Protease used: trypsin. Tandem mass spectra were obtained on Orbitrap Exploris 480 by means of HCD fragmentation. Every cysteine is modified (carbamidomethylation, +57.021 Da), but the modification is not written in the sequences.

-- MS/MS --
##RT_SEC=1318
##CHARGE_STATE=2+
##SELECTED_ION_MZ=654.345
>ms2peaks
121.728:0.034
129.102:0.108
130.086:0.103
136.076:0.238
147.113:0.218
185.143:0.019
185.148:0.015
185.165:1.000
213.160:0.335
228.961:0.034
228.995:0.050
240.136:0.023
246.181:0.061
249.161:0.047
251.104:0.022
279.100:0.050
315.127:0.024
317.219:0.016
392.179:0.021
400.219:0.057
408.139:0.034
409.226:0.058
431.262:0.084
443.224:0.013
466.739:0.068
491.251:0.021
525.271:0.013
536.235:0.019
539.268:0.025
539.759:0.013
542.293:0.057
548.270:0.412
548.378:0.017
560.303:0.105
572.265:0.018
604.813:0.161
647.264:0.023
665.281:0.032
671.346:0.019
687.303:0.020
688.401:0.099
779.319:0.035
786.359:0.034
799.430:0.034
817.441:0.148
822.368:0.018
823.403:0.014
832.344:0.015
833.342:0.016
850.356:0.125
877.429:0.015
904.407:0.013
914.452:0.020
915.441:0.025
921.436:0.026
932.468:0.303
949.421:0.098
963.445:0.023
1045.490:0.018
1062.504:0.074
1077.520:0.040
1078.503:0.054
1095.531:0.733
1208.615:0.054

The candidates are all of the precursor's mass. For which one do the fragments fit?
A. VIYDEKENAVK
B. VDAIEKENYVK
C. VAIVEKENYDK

A fits best. Matched b and y ions per candidate: 18 for A, 5 for B and 3 for C.

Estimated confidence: 0.99
Fragment matches: a2 185.165 | y9 1095.531 | y9^2 548.270 | b2 213.160 | y8 932.468 | immonium Y 136.076 | y1 147.113 | y10^2 604.813 | y7 817.441 | y1-H2O 129.102 | y5 560.303 | y1-NH3 130.086 | y6 688.401 | y4 431.262 | b9 1062.504 | y8^2 466.739 | y2 246.181 | y7^2 409.226 | y5-H2O 542.293 | y7-H2O^2 400.219 | y10 1208.615 | y9-NH3 1078.503 | internal YD 279.100 | y9-H2O 1077.520 | y7-H2O 799.430 | internal YDE 408.139 | y9-H2O^2 539.268 | y8-NH3 915.441 | internal YD-CO 251.104 | internal IYD 392.179 | b4 491.251 | y8-H2O 914.452 | internal YDEK 536.235 | b9-NH3 1045.490 | y3 317.219 | b7 877.429 | internal KENA 443.224 | y9-NH3^2 539.759